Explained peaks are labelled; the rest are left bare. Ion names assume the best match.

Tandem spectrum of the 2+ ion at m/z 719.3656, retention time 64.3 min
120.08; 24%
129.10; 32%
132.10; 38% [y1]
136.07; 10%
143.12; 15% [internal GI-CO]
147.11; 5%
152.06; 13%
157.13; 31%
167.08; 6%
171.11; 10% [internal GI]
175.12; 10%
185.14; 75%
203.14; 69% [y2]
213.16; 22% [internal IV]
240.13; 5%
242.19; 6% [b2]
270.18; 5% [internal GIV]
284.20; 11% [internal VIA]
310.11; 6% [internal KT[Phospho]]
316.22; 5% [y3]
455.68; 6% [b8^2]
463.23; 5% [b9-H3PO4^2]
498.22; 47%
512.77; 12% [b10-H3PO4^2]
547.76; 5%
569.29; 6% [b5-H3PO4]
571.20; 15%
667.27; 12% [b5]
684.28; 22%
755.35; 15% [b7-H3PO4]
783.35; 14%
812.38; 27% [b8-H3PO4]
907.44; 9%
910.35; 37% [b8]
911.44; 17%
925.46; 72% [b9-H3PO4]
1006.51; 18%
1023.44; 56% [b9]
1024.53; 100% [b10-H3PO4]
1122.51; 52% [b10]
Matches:
1. IKT[Phospho]EDGEGIVIAL, 0.99
Monoisotopic mass: 1436.7164 Da
Error: +0.2 ppm
Bonds covered: 7 of 12
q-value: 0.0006
Organism: Homo sapiens
Order taken from the database: I1-K2, T3-D5, G6-G8

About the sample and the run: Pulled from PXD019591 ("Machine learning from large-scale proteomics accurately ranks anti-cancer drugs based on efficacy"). Source species: Homo sapiens. Recorded for this sample: material: cancer cell line. Digestion was done with trypsin. Data acquired on Q Exactive Plus.